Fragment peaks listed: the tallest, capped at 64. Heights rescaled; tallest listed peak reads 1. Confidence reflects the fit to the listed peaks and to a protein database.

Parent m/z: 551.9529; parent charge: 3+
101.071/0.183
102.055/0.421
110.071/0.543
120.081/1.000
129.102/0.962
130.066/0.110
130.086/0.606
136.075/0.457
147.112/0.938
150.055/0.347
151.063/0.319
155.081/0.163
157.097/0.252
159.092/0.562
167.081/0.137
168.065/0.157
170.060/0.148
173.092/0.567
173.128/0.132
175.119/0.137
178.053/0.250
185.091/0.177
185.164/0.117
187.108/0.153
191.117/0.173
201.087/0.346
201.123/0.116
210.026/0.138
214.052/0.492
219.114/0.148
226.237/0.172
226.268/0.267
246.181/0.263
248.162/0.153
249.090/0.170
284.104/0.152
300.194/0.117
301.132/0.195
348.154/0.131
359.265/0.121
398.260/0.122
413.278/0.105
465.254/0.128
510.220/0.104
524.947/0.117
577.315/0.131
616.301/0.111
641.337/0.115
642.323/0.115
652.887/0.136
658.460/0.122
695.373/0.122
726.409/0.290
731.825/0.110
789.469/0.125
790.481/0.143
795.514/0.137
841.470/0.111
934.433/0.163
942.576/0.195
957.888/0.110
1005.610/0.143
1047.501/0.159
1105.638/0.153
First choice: TM[+15.9949]WNYFHSVLLVK
Match probability: 99%
Competing matches: none
Mods: oxidation on M2 | Calculated monoisotopic mass: 1652.8385 Da | Precursor mass error: -1.0 ppm | Matched intensity: 44%
Assigned peaks: 110.071 [imm H], 120.081 [imm F], 129.102 [y1-H2O], 130.086 [y1-NH3], 136.075 [imm Y], 147.112 [y1], 159.092 [imm W], 185.091 [b2-CH4SO], 246.181 [y2], 249.090 [b2], 300.194 [internal SVL], 359.265 [y3], 398.260 [y7++], 413.278 [internal SVLL], 658.460 [y6], 795.514 [y7], 942.576 [y8], 1105.638 [y9]

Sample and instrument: The digestion used trypsin. Source instrument: Orbitrap Exploris 480.